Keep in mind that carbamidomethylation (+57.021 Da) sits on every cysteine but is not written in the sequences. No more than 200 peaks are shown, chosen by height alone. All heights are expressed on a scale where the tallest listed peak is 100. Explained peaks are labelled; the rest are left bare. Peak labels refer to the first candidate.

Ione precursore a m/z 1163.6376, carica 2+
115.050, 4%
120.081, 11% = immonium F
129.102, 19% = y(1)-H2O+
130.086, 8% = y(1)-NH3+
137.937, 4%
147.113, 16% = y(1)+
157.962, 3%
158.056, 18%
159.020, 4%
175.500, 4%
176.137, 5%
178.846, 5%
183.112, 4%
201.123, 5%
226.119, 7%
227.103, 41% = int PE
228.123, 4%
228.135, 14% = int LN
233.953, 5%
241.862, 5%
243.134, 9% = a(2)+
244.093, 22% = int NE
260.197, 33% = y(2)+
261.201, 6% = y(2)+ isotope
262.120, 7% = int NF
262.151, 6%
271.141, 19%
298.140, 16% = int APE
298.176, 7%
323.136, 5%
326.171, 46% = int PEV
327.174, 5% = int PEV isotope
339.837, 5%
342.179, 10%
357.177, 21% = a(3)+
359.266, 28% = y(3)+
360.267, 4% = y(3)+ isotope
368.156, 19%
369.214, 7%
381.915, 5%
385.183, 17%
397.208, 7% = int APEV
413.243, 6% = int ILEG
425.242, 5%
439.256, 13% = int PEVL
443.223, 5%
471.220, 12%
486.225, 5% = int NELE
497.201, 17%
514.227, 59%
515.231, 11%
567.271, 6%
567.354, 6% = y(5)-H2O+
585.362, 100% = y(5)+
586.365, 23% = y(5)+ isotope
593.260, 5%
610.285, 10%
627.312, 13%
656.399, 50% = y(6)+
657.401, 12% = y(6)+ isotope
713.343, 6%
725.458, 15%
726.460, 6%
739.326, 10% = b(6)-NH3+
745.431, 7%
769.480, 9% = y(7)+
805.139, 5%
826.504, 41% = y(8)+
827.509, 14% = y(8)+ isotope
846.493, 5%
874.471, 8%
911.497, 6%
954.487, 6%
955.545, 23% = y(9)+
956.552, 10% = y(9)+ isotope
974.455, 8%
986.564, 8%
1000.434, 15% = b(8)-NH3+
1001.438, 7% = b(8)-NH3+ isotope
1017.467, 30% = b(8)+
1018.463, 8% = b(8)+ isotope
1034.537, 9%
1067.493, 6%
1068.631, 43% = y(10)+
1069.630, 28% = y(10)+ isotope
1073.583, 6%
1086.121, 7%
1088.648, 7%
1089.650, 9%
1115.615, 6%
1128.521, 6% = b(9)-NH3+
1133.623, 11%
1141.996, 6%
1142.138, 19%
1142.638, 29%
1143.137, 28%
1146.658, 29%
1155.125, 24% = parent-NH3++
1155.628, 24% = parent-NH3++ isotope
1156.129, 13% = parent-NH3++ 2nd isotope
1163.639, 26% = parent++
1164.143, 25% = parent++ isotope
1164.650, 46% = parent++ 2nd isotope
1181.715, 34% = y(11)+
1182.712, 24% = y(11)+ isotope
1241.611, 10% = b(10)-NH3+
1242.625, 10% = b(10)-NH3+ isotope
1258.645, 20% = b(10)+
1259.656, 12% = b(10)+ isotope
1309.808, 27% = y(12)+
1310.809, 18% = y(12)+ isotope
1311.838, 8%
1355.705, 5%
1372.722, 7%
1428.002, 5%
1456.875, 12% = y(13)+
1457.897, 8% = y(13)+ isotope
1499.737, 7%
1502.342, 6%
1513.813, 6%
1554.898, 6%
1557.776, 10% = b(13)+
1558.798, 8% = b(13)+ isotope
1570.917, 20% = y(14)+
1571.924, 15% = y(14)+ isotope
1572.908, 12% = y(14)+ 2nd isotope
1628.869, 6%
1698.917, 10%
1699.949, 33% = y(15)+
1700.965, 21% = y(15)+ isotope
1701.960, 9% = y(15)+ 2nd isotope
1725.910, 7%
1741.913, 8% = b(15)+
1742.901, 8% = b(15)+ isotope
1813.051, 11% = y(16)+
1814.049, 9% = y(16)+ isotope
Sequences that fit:
  (ac)-N(deam)LNELENFKILEGIAPEVLK [60%]
  (ac)-NLN(deam)ELENFKILEGIAPEVLK [35%]
Observed mass: 2325.261 Da

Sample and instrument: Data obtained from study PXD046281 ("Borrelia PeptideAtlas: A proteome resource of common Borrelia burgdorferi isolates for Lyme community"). Organism: Borreliella burgdorferi. Sample details: run type: fraction series; strain: B31-5A4; extract: total proteome, high pH reversed-phase fractionation; fraction: fraction 6.